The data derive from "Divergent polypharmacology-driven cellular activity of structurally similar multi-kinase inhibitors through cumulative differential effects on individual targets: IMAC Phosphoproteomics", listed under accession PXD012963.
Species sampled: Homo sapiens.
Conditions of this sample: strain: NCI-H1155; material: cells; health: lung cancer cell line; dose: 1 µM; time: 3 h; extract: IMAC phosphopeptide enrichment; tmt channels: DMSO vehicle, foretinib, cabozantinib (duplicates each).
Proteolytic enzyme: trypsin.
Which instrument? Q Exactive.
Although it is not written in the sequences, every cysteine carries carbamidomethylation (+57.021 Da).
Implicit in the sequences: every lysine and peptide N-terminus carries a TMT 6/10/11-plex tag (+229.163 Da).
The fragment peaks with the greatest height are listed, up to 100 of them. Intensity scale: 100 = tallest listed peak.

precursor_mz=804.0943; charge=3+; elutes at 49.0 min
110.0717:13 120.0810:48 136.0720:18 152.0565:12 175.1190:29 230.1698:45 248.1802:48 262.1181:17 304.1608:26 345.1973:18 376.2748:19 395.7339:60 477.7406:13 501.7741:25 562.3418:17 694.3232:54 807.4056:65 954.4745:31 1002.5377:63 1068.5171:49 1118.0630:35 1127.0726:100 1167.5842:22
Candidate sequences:
1. DYGEIFNVQLPDKEER (prob. 99%)
PTMs: only the fixed ones; Molecular formula: C102[13C]8H170N24[15N]2O34; Bonds covered: 10 of 15; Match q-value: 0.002; Protein: ATPase family AAA domain-containing protein 2 (ATAD2, Q6PL18); Residues: 914-929; Organism: Homo sapiens; Measured neutral mass: 2409.261 Da; Order not shown by the fragments: Y2-E4, Q9-L10, P11-D12, K13-E14
Peak annotations: immonium F 120.0810; y1 175.1190; whole tag 230.1698; int FN 262.1181; y2 304.1608; b1 345.1973; y4^2+ 395.7339; y6^2+ 501.7741; b4 694.3232; b5 807.4056; b6 954.4745; y6 1002.5377; b7 1068.5171; b8 1167.5842